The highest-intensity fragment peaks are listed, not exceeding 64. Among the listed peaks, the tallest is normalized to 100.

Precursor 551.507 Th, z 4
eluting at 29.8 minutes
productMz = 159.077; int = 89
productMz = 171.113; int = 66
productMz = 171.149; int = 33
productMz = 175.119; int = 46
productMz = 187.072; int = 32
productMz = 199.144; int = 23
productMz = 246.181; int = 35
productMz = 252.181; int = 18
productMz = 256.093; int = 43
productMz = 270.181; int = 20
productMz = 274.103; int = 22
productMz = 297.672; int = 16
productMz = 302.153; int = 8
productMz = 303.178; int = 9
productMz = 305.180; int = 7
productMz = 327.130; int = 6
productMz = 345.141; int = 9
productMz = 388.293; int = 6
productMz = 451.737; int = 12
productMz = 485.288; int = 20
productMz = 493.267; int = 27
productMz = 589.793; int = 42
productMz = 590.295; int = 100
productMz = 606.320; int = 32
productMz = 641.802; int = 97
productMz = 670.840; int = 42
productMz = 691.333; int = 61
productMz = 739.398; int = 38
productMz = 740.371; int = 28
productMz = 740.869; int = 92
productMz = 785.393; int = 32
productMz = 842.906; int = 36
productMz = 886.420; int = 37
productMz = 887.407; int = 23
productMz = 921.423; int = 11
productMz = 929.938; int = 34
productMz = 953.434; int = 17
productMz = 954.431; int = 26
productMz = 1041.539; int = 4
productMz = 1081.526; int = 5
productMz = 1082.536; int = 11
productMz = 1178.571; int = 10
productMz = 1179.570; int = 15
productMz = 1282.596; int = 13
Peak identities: y2+ 246.18 | y11++ 606.32 | y12++ 670.84 | y14++ 785.39 | y15++ 842.91 | y16++ 886.42 | y17++ 929.94 | b2+ 159.08 | b3+ 274.10 | b4+ 345.14 | y17-NH3++ 921.42 | b3-H2O+ 256.09 | b4-H2O+ 327.13
Peptide: GTDASSDTQEAVNRHGAMEVK (99%)
Mods: none | Chemical formula: C87H143N29O36S | Theoretical neutral mass: 2201.9971 Da | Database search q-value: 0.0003 | Observed mass: 2201.999 Da

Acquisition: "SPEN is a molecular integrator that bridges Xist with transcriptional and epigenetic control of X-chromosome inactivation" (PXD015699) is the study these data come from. The sample was prepared from Mus musculus. Recorded for this sample: material: nuclear extract; extract: GFP-trap immunoprecipitate. enzyme=trypsin. Instrument used: Q Exactive HF-X. Fragmentation used: HCD.